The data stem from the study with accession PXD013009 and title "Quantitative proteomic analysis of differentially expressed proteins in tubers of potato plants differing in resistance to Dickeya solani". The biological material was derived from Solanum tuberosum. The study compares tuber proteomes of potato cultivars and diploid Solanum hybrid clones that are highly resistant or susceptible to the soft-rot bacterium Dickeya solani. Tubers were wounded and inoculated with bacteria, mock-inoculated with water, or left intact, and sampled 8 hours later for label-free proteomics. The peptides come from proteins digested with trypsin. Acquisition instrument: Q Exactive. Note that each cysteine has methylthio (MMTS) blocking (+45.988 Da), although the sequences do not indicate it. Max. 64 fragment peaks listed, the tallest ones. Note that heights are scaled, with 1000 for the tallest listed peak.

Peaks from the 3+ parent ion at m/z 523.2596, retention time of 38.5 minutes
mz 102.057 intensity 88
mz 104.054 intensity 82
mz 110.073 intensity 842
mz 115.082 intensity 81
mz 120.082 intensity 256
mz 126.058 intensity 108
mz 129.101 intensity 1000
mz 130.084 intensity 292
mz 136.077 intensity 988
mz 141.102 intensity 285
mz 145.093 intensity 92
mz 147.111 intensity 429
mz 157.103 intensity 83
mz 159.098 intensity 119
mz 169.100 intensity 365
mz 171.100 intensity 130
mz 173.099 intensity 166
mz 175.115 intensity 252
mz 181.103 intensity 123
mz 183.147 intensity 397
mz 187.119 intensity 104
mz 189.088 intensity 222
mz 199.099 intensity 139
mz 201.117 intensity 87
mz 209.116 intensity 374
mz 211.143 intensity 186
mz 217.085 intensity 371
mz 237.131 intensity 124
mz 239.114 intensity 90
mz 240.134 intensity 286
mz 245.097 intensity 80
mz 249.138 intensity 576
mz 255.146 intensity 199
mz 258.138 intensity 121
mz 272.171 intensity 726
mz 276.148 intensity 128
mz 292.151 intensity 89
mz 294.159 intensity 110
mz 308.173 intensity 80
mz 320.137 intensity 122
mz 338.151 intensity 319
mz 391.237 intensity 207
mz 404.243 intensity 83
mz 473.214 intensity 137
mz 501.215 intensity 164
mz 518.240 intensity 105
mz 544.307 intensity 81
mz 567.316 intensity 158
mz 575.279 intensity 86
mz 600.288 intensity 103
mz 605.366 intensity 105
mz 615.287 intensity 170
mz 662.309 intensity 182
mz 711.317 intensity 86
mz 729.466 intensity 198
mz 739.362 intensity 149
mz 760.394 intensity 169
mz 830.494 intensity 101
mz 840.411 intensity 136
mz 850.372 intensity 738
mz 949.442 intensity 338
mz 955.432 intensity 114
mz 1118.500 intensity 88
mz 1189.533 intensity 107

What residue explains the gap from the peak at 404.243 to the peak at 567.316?
That is a gap of 163.073, so it matches tyrosine (Y) (residue mass 163.063).

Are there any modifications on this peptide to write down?
No modification to report.

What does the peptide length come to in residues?
14 residues long.

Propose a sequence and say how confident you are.
  LPPAAYDTGDYKEK (confident, 99%)

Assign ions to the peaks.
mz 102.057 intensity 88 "unassigned"
mz 104.054 intensity 82 "unassigned"
mz 110.073 intensity 842 "unassigned"
mz 115.082 intensity 81 "unassigned"
mz 120.082 intensity 256 "unassigned"
mz 126.058 intensity 108 "unassigned"
mz 129.101 intensity 1000 "y1-H2O"
mz 130.084 intensity 292 "y1-NH3"
mz 136.077 intensity 988 "immonium Y"
mz 141.102 intensity 285 "unassigned"
mz 145.093 intensity 92 "unassigned"
mz 147.111 intensity 429 "y1"
mz 157.103 intensity 83 "unassigned"
mz 159.098 intensity 119 "unassigned"
mz 169.100 intensity 365 "unassigned"
mz 171.100 intensity 130 "unassigned"
mz 173.099 intensity 166 "unassigned"
mz 175.115 intensity 252 "unassigned"
mz 181.103 intensity 123 "unassigned"
mz 183.147 intensity 397 "a2"
mz 187.119 intensity 104 "unassigned"
mz 189.088 intensity 222 "unassigned"
mz 199.099 intensity 139 "unassigned"
mz 201.117 intensity 87 "unassigned"
mz 209.116 intensity 374 "unassigned"
mz 211.143 intensity 186 "b2"
mz 217.085 intensity 371 "unassigned"
mz 237.131 intensity 124 "unassigned"
mz 239.114 intensity 90 "unassigned"
mz 240.134 intensity 286 "internal-PAA"
mz 245.097 intensity 80 "unassigned"
mz 249.138 intensity 576 "unassigned"
mz 255.146 intensity 199 "unassigned"
mz 258.138 intensity 121 "unassigned"
mz 272.171 intensity 726 "unassigned"
mz 276.148 intensity 128 "unassigned"
mz 292.151 intensity 89 "unassigned"
mz 294.159 intensity 110 "unassigned"
mz 308.173 intensity 80 "unassigned"
mz 320.137 intensity 122 "unassigned"
mz 338.151 intensity 319 "unassigned"
mz 391.237 intensity 207 "unassigned"
mz 404.243 intensity 83 "y3"
mz 473.214 intensity 137 "unassigned"
mz 501.215 intensity 164 "unassigned"
mz 518.240 intensity 105 "unassigned"
mz 544.307 intensity 81 "unassigned"
mz 567.316 intensity 158 "y4"
mz 575.279 intensity 86 "unassigned"
mz 600.288 intensity 103 "unassigned"
mz 605.366 intensity 105 "unassigned"
mz 615.287 intensity 170 "unassigned"
mz 662.309 intensity 182 "unassigned"
mz 711.317 intensity 86 "unassigned"
mz 729.466 intensity 198 "unassigned"
mz 739.362 intensity 149 "y6"
mz 760.394 intensity 169 "unassigned"
mz 830.494 intensity 101 "unassigned"
mz 840.411 intensity 136 "y7"
mz 850.372 intensity 738 "unassigned"
mz 949.442 intensity 338 "unassigned"
mz 955.432 intensity 114 "y8"
mz 1118.500 intensity 88 "y9"
mz 1189.533 intensity 107 "y10"

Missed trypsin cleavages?
1 left uncut: after K12.

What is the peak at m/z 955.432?
The ion at m/z 955.432 is y8, corresponding to the last 8 residues (DTGDYKEK), charge 1+.

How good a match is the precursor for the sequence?
That is an error of +0.2 ppm, since the calculated m/z is 523.2595.

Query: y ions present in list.
y1, y3, y4, y6, y7, y8, y9 and y10.